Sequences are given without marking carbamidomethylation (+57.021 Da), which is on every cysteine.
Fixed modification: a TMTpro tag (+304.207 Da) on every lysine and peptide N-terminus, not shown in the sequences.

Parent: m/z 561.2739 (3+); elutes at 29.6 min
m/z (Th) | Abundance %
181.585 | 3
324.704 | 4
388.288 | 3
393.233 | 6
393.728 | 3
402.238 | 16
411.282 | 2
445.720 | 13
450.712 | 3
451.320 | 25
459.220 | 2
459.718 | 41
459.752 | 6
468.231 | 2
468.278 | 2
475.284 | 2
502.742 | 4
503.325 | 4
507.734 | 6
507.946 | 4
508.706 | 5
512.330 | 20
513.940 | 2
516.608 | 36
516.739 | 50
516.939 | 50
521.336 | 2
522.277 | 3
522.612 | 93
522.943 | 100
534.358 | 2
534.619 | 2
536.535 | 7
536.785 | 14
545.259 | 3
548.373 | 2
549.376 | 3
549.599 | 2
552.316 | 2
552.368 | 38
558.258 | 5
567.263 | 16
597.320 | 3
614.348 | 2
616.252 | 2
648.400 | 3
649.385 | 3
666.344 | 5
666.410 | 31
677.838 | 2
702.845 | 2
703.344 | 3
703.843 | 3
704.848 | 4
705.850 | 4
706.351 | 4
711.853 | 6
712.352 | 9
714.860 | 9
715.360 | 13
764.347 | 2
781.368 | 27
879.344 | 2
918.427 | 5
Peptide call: YES(ph)DHNTK (prob. 0.99)
Modifications: phosphorylation on S3
Monoisotopic mass: 1680.8006 Da
Precursor mass error: -0.4 ppm
Intensity explained: 39%
Cleavages seen: 7 of 7
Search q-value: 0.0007
Organism: Plasmodium falciparum
Neutral mass: 1680.800 Da
Order taken from the database: none
Ion assignments: 324.704: y3-H2O(2+), 393.233: y4-H2O(2+), 393.728: y4-NH3(2+), 402.238: y4(2+), 451.320: y1, 459.718: b5-H3PO4(2+), 459.752: y5(2+), 468.278: b1, 508.706: b5(2+), 516.739: b6-H3PO4(2+), 534.358: y2-H2O, 552.368: y2, 567.263: b7-H3PO4(2+), 597.320: b2, 616.252: b7(2+), 648.400: y3-H2O, 649.385: y3-NH3, 666.344: b3-H3PO4, 666.410: y3, 781.368: b4-H3PO4, 879.344: b4, 918.427: b5-H3PO4

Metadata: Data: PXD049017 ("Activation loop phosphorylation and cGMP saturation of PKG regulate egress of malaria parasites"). Species of origin: Plasmodium falciparum 3D7. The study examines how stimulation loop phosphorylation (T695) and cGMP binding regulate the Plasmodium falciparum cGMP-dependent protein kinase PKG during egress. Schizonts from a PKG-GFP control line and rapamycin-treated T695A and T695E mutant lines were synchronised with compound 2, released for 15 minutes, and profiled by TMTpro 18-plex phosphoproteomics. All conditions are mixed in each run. Experimental condition: strain: 3D7; material: schizonts; treatment: compound 2 for 2 h then washout for 15 min; extract: phosphopeptides (SMOAC TiO2 and Fe-NTA), high pH reversed-phase fraction; tmt mix: PKG-GFP control, pkg T695A and pkg T695E lines (rapamycin treated), 3 biological x 2 technical replicates; fraction: 4. Enzymatic digestion was performed using trypsin. Acquisition details: instrument Orbitrap Eclipse, fragmentation CID.